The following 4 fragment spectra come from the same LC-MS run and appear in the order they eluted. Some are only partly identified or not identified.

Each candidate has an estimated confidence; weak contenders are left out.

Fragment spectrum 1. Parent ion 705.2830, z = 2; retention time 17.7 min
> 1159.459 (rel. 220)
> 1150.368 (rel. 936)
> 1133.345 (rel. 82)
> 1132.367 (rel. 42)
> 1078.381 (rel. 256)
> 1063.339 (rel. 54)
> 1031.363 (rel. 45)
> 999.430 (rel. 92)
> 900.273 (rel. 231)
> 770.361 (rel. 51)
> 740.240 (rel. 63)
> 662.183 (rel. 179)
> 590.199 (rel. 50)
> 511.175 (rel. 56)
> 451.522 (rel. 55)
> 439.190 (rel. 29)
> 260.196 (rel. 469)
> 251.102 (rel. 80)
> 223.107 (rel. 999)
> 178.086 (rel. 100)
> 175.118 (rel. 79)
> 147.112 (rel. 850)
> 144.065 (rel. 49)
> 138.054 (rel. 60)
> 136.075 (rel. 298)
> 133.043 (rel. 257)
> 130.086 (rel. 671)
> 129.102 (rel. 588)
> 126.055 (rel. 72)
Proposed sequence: SYC[Carbamidomethyl]NDQSTGDIK + a sodium ion in place of a proton (+21.982 Da) (site open) (prob. 0.40)
Labelled peaks:
* 129.102 = y1-H2O
* 130.086 = y1-NH3
* 133.043 = immonium C(cam)
* 136.075 = immonium Y
* 147.112 = y1
* 223.107 = a2
* 251.102 = b2
* 260.196 = y2
* 770.361 = y7
* 999.430 = y9
* 1132.367 = b10-H2O
* 1133.345 = b10-NH3
* 1150.368 = b10
* 1159.459 = y10

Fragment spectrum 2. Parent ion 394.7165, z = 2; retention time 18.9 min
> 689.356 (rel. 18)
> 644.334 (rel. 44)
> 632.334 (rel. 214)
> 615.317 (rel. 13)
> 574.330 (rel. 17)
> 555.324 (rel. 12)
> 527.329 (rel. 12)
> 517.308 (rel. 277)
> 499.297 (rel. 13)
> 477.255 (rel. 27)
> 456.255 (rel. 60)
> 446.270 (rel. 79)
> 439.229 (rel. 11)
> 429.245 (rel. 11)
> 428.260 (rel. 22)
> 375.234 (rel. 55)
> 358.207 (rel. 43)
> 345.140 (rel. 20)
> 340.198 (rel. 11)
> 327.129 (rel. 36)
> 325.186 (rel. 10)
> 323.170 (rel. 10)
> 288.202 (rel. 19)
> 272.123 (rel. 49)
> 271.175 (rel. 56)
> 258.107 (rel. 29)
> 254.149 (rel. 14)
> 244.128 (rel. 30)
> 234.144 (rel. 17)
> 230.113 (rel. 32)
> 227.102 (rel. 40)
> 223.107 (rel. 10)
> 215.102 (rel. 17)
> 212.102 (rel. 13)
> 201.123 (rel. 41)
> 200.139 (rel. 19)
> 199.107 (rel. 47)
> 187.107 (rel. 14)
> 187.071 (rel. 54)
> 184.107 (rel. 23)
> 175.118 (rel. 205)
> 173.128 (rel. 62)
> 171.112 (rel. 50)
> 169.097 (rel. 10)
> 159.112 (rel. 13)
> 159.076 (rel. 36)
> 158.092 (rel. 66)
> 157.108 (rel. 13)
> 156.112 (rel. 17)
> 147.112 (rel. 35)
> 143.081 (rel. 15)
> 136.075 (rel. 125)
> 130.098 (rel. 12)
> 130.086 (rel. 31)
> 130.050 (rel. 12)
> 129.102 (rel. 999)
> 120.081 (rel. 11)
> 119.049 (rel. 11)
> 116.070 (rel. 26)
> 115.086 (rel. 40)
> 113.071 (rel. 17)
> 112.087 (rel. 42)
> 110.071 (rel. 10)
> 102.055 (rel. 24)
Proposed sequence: [Carbamidomethyl]-VDAASLR (prob. 0.75)
Labelled peaks:
* 112.087 = immonium R-NH3
* 115.086 = int. AA-CO
* 129.102 = a1
* 143.081 = int. AA
* 157.108 = y1-H2O
* 158.092 = y1-NH3
* 159.076 = int. AS
* 173.128 = int. SL-CO
* 175.118 = y1
* 187.071 = int. DA
* 201.123 = int. SL
* 212.102 = int. AAS-H2O
* 230.113 = int. AAS
* 244.128 = a2
* 258.107 = int. DAA
* 271.175 = y2-NH3
* 272.123 = b2
* 288.202 = y2
* 345.140 = int. DAAS
* 358.207 = y3-NH3
* 375.234 = y3
* 428.260 = y4-H2O
* 429.245 = y4-NH3
* 446.270 = y4
* 499.297 = y5-H2O
* 517.308 = y5
* 632.334 = y6

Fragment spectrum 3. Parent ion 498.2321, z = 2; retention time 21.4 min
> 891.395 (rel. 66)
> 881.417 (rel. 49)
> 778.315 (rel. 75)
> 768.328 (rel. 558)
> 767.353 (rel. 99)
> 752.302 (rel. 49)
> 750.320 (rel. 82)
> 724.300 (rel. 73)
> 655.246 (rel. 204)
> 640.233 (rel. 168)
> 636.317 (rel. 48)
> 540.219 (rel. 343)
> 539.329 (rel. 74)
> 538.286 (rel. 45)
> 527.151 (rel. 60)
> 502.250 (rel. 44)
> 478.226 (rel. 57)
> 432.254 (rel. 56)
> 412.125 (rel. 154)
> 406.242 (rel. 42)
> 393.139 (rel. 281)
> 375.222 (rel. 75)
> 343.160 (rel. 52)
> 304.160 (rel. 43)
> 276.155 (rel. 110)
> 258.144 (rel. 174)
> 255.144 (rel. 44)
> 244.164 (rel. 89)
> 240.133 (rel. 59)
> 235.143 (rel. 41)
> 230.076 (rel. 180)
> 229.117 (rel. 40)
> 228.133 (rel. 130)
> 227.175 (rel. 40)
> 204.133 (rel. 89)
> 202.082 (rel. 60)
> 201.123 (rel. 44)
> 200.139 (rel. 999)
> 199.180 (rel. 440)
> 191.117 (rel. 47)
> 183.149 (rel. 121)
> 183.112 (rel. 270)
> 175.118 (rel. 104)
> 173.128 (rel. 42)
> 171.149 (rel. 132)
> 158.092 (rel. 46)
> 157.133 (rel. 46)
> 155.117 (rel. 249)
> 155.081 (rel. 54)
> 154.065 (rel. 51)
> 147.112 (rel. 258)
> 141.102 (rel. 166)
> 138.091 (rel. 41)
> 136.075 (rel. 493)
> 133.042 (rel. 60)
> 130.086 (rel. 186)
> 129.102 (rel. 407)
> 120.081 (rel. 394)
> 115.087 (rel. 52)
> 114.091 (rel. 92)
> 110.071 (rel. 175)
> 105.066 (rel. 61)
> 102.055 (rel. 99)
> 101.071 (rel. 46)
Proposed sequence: NILDNC[Carbamidomethyl]PK + a sodium ion in place of a proton (+21.982 Da) (site open) (prob. 0.90)
Protein's organism: Equus caballus
Labelled peaks:
* 129.102 = y1-H2O
* 130.086 = y1-NH3
* 133.042 = immonium C(cam)
* 147.112 = y1
* 200.139 = a2
* 228.133 = b2
* 244.164 = y2
* 478.226 = b4
* 655.246 = y5
* 724.300 = a6
* 750.320 = y6-H2O
* 752.302 = b6
* 768.328 = y6
* 881.417 = y7

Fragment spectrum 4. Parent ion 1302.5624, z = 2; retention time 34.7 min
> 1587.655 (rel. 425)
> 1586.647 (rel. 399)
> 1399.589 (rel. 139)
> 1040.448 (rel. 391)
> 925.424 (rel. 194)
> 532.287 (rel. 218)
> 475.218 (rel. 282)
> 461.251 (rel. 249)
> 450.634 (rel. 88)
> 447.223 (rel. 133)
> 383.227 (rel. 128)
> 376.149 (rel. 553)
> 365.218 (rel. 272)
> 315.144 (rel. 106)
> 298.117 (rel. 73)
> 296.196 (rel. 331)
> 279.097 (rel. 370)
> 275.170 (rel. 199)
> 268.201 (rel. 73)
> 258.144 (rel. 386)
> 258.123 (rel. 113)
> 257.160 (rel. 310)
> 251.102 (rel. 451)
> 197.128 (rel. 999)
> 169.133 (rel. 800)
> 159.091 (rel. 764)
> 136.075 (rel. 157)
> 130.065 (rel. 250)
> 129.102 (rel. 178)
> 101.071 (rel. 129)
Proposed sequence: DYPVVSIEDPFDQDDWEAWQK with a sodium ion in place of a proton (+21.982 Da); the site is not settled (prob. 0.40)
Labelled peaks:
* 101.071 = immonium Q
* 129.102 = y1-H2O
* 136.075 = immonium Y
* 159.091 = immonium W
* 169.133 = int. PV-CO
* 197.128 = int. PV
* 251.102 = a2
* 257.160 = y2-H2O
* 258.123 = int. AW
* 258.144 = y2-NH3
* 275.170 = y2
* 279.097 = b2
* 296.196 = int. PVV
* 315.144 = int. WQ
* 376.149 = b3
* 383.227 = int. PVVS
* 447.223 = a4
* 461.251 = y3
* 475.218 = b4
* 532.287 = y4
* 925.424 = b8
* 1040.448 = b9
* 1399.589 = b12

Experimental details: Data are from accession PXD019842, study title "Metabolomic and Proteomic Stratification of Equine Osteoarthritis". The sample originates from Equus caballus. Sample conditions: material: synovial fluid; extract: ProteoMiner depleted. Digest: trypsin. Run on Q Exactive.